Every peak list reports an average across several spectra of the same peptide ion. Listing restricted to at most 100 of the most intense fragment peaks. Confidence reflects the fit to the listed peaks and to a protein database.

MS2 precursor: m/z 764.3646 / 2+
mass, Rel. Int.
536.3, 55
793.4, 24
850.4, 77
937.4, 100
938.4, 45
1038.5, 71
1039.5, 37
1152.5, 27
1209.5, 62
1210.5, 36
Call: GNM[Oxidation]GNTSGTGVLFTR
Probability: 0.99
PTMs: oxidation on M3
Calculated monoisotopic mass: 1526.7147 Da
Share of listed intensity explained: 100%
Marked peaks: y9 = 937.4, y8 = 850.4, y10 = 1038.5, y12 = 1209.5, y4 = 536.3, y9 M+1 = 938.4, y10 M+1 = 1039.5, y12 M+1 = 1210.5, y11 = 1152.5, y7 = 793.4

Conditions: The biological material was derived from Zea mays. MS/MS fragmentation: HCD. Low-resolution MS/MS; allow 0.5 m/z on fragment masses.